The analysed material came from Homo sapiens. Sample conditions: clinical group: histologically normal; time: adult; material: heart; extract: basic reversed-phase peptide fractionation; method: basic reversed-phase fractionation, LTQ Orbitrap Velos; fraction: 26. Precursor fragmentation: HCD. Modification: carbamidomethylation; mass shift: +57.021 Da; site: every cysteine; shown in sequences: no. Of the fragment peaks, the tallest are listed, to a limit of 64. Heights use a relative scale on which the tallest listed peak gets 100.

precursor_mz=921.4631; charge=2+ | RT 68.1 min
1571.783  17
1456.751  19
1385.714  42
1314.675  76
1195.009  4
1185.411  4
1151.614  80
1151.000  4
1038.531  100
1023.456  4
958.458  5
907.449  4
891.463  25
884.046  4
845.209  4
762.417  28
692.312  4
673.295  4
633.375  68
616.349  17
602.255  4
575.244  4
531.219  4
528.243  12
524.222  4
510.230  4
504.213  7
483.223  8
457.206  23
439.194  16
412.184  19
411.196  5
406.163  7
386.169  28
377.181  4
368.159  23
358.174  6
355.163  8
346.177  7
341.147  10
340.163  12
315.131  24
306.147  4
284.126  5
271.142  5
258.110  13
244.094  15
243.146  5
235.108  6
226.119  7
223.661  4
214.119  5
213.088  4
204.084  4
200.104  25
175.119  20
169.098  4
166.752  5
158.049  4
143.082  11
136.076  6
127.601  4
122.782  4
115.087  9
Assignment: AAGADAAYIFEEPFTIR (99%)
Modified residues: none; Calculated mass: 1840.8996 Da; Share of listed intensity explained: 81%; Protein match: ATP-dependent 6-phosphofructokinase, muscle type (PFKM, P08237); Position in protein: 587-603; Order not fixed by the main ion series: P13-I16
Peak labels:
115.09: a2
136.08: Imm-Y
143.08: b2
175.12: y1
200.10: b3
235.11: int(AY)
243.15: a4
244.09: int(GAD)
258.11: int(ADA)
271.14: b4
306.15: int(AAY)
315.13: int(AGAD)
346.18: int(PFT)
358.17: a5
368.16: b5-H2O
386.17: b5
406.16: int(FEE)
439.19: b6-H2O
457.21: b6
510.23: b7-H2O
528.24: b7
616.35: y5-NH3
633.38: y5
673.30: b8-H2O
762.42: y6
891.46: y7
1038.53: y8
1151.61: y9
1314.68: y10
1385.71: y11
1456.75: y12
1571.78: y13